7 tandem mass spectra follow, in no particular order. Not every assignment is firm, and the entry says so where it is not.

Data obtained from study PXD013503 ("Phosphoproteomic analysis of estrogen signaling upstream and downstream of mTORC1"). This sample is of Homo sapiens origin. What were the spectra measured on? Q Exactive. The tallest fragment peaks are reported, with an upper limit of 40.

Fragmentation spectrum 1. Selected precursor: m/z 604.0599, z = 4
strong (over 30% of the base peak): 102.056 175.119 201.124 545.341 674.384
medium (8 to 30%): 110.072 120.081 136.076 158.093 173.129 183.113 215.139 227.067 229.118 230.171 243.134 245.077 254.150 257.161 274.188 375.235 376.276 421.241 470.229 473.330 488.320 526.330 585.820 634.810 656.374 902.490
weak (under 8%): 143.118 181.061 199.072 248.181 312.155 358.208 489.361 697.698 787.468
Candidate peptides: none found

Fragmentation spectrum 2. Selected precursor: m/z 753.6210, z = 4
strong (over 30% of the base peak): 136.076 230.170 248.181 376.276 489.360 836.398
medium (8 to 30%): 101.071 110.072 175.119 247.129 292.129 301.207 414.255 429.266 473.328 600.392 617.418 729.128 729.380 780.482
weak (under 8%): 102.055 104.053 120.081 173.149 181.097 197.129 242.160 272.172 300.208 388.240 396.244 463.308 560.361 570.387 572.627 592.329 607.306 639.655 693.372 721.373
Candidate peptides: unknown

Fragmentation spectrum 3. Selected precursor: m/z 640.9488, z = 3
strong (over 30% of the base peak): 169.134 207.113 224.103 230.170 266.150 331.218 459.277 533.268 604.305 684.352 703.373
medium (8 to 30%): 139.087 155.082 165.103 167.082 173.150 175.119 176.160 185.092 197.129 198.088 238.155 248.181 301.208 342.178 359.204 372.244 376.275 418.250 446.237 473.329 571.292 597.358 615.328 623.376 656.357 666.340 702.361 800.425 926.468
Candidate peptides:
1) [TMT6plex]-AASSSS[Phospho]PGS[Phospho]PVASSPSR, 0.55
2) [TMT6plex]-AASSS[Phospho]SPGS[Phospho]PVASSPSR, 0.20
3) [TMT6plex]-AASS[Phospho]SSPGS[Phospho]PVASSPSR, 0.15
Positional isomers that this scan does not fully resolve.
Fragment ions, assuming the first: 175.119 (y1) | 230.170 (whole tag) | 301.208 (b1) | 342.178 (y3-NH3) | 359.204 (y3) | 372.244 (b2) | 446.237 (y4) | 459.277 (b3) | 533.268 (y5) | 604.305 (y6) | 615.328 (b5-H2O) | 702.361 (b6-H3PO4) | 703.373 (y7) | 800.425 (y8) | 926.468 (y10-H3PO4)

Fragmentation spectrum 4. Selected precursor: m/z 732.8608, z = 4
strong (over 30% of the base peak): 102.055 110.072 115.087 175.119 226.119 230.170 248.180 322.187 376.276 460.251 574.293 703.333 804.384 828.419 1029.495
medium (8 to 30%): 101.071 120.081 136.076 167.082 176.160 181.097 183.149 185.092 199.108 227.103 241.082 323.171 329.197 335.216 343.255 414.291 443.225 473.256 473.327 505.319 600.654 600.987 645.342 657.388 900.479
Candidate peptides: none found

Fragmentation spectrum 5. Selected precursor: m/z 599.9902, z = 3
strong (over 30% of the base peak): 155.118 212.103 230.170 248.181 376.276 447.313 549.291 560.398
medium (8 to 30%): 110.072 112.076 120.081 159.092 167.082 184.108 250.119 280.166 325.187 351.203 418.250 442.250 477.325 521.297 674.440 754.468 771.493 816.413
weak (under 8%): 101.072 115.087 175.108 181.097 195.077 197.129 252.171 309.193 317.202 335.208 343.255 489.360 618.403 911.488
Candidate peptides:
1) [TMT6plex]-STMPTS[Phospho]LPNLAK[TMT6plex], 0.60
2) [TMT6plex]-STMPT[Phospho]SLPNLAK[TMT6plex], 0.40
Positional isomers that this scan does not fully resolve.
Fragment ions, assuming the first: 184.108 (internal PN-CO) | 212.103 (internal PN) | 230.170 (whole tag) | 317.202 (b1) | 325.187 (internal LPN) | 376.276 (y1) | 418.250 (b2) | 447.313 (y2) | 521.297 (a3) | 549.291 (b3) | 560.398 (y3) | 674.440 (y4) | 754.468 (y5-NH3) | 771.493 (y5) | 816.413 (b6-H3PO4)

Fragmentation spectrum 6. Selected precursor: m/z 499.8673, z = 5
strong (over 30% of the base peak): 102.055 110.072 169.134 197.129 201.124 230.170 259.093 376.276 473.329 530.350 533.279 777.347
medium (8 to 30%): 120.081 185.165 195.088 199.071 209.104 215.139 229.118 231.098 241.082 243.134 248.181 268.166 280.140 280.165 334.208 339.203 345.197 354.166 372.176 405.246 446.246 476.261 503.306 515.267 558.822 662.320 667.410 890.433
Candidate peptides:
1) [TMT6plex]-DTSEDIEELVEPVAAHGPK[TMT6plex] picked at isotope +1, 0.99
Monoisotopic mass: 2493.3004 Da | Bonds covered: 12 of 18
Fragment ions: 102.055 (immonium E) | 110.072 (immonium H) | 169.134 (internal PV-CO) | 195.088 (internal HG) | 197.129 (internal PV) | 201.124 (internal DI-CO) | 209.104 (internal AH) | 215.139 (internal IE-CO) | 229.118 (internal DI) | 230.170 (whole tag) | 231.098 (internal EE-CO) | 241.082 (internal EE-H2O) | 243.134 (internal IE) | 259.093 (internal EE) | 268.166 (internal PVA) | 280.140 (internal AAH) | 334.208 (y4 2+) | 339.203 (internal PVAA) | 345.197 (b1) | 354.166 (internal IEE-H2O) | 372.176 (internal IEE) | 376.276 (y1) | 405.246 (y6 2+) | 446.246 (b2) | 473.329 (y2) | 476.261 (internal PVAAH) | 503.306 (y8 2+) | 515.267 (b3-H2O) | 530.350 (y3) | 533.279 (b3) | 558.822 (y9-H2O 2+) | 662.320 (b4) | 667.410 (y4) | 777.347 (b5) | 890.433 (b6)

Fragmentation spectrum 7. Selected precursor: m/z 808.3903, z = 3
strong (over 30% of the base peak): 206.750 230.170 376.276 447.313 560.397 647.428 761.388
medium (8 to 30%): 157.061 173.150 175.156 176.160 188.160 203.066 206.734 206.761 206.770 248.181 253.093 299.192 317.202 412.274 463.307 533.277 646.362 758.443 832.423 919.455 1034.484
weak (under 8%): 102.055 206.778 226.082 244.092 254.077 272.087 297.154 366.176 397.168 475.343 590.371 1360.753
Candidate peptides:
1) [TMT6plex]-SSELDASDS[Phospho]SSSSNLSLAK[TMT6plex], 0.25
2) [TMT6plex]-SSELDASDSSSS[Phospho]SNLSLAK[TMT6plex], 0.20
3) [TMT6plex]-SSELDASDSSSSS[Phospho]NLSLAK[TMT6plex], 0.20
4) [TMT6plex]-SSELDASDSS[Phospho]SSSNLSLAK[TMT6plex], 0.15
Positional isomers that this scan does not fully resolve.
Fragment ions, assuming the first: 102.055 (immonium E) | 203.066 (internal SD) | 230.170 (whole tag) | 317.202 (b1) | 376.276 (y1) | 447.313 (y2) | 533.277 (b3) | 560.397 (y3) | 646.362 (b4) | 647.428 (y4) | 761.388 (b5) | 832.423 (b6) | 919.455 (b7) | 1034.484 (b8)